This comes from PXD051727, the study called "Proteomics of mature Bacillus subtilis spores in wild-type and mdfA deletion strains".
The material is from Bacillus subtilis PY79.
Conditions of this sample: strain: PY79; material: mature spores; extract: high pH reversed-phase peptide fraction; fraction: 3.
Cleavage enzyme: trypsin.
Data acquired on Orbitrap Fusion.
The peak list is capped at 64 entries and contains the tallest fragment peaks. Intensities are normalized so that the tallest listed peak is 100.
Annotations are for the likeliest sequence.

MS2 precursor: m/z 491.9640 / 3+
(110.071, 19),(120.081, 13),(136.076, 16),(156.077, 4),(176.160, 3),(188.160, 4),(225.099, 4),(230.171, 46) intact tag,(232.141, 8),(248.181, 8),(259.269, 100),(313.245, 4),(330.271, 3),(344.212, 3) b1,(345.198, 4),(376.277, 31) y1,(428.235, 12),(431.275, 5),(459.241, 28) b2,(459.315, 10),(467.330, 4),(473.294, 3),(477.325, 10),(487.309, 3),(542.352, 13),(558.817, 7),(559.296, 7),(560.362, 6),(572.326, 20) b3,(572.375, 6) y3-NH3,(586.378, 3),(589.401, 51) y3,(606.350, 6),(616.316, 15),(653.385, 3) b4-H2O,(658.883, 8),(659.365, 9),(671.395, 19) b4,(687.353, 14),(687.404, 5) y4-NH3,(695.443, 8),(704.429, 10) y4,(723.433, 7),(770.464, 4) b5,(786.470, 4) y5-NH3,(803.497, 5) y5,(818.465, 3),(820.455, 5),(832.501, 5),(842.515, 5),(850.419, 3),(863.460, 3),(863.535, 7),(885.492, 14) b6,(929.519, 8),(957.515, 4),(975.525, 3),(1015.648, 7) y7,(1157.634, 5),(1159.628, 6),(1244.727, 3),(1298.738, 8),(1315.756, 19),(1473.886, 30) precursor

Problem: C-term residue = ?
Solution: Lysine (K).

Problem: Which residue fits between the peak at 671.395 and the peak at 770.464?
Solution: A residue mass of 99.068, that of valine (V), matches the observed gap of 99.069.

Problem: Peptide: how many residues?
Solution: Peptide length = 9 residues.

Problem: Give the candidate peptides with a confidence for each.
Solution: (tmt)-NDIVVDGRK(tmt) [confident]

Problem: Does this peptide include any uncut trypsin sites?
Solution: n = 1; after R8.

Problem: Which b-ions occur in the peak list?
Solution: b1, b2, b3, b4, b5 and b6.

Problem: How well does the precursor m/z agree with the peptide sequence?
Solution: The theoretical m/z is 491.9645, which gives an error of -1.0 ppm.

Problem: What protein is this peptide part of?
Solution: Lipoate-protein ligase LplJ (lplJ, O07608), residues 123 to 131.